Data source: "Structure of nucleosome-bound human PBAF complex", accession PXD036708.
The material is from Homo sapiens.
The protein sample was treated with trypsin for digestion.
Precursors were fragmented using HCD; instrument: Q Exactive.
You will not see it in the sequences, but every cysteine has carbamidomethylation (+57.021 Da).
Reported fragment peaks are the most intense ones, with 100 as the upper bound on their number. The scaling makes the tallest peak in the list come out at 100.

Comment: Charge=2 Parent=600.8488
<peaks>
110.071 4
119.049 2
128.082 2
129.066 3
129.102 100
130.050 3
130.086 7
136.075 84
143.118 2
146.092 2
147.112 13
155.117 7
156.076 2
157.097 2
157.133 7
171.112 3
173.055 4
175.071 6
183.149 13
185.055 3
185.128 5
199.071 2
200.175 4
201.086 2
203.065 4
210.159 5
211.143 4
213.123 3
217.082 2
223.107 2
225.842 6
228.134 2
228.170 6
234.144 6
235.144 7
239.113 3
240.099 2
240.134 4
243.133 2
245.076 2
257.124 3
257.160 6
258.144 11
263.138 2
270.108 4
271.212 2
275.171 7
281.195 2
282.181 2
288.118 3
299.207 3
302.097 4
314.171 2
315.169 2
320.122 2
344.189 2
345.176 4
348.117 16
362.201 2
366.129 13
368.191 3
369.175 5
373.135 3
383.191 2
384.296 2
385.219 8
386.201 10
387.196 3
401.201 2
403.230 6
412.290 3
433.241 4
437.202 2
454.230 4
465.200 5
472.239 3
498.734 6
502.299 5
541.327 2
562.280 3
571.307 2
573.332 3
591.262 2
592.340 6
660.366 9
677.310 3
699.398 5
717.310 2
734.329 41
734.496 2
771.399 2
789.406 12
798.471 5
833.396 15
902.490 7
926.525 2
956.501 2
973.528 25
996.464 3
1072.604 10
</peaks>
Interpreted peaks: 147.11 = y1 +K, 275.17 = y2 +Q, 403.23 = y3 +Q, 502.30 = y4 +V, 573.33 = y5 +A, 660.37 = y6 +S, 789.41 = y7 +E, 902.49 = y8 +I, 973.53 = y9 +A, 1072.60 = y10 +V, 228.17 = b2 +KV, 299.21 = b3 +A, 412.29 = b4 +I, 541.33 = b5 +E, 699.40 = b7 +SA, 798.47 = b8 +V, 926.53 = b9 +Q, 129.10 = y1-H2O, 130.09 = y1-NH3, 257.16 = y2-H2O, 258.14 = y2-NH3, 385.22 = y3-H2O, 386.20 = y3-NH3, 771.40 = y7-H2O, 956.50 = y9-NH3, 210.16 = b2-H2O, 211.14 = b2-NH3, 281.20 = b3-H2O, 282.18 = b3-NH3, 200.18 = a2, 271.21 = a3, 384.30 = a4, 592.34 = parent-NH3++, 270.11 = ESA-H2O internal, 288.12 = ESA internal, 314.17 = AIE internal, 401.20 = AIES internal
Best match: KVAIESAVQQK [99%]
Modifications: none
Chemical formula: C52H93N15O17
Mass error: -3.6 ppm
Backbone bonds with an ion: 10 of 10
Protein's organism: Homo sapiens
Measured neutral mass: 1199.683 Da
Peptide ends: one end was not made by the enzyme